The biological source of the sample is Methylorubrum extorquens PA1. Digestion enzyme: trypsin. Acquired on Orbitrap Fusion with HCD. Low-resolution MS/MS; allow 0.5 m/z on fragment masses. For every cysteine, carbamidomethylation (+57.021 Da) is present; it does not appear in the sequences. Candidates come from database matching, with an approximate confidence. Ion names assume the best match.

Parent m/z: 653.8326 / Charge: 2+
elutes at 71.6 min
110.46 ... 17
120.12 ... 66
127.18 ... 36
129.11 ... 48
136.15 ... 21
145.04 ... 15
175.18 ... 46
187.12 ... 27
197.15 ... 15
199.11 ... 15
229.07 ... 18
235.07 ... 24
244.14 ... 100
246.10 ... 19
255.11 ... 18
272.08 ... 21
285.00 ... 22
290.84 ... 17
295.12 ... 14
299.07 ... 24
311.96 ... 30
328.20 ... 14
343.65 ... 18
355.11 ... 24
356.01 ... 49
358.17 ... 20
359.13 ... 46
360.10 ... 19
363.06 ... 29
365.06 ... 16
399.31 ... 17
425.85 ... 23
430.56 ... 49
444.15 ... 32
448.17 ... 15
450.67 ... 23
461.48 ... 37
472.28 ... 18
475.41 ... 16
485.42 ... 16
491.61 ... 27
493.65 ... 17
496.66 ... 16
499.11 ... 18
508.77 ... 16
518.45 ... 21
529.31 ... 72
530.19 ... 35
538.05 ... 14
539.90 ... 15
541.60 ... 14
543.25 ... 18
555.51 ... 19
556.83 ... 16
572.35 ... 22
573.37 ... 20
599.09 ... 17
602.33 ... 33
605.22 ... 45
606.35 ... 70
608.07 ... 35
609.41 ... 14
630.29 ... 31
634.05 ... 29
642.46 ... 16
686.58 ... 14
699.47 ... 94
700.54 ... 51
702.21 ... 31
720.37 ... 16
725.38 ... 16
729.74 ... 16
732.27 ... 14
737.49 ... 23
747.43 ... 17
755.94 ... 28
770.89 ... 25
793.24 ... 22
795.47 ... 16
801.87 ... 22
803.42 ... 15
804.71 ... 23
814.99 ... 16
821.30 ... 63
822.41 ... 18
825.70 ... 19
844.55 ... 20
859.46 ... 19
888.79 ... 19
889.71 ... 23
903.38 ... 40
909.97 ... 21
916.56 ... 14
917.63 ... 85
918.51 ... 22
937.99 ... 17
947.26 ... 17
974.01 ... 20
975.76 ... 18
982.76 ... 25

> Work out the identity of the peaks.
244.14 b3 | 699.47 y7 | 529.31 y5 | 120.12 Imm-F | 700.54 y7 M+1 | 430.56 y8++ | 129.11 b2 | 175.18 y1 | 359.13 y3 | 246.10 y2 | 859.46 y8 | 472.28 y4 | 642.46 y6 | 448.17 b5 | 916.56 y9

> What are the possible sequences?
* GADFGCGLGILAR 99%

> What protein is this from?
Class I SAM-dependent methyltransferase (KEC54_12840, A0AAX3WL78), residues 172 to 184; number of other genes with the same peptide: 1.

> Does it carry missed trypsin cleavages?
No.

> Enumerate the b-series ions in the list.
b2, b3 and b5.

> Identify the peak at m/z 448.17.
That peak, m/z 448.17, is b5: the first 5 residues (GADFG), charge 1+.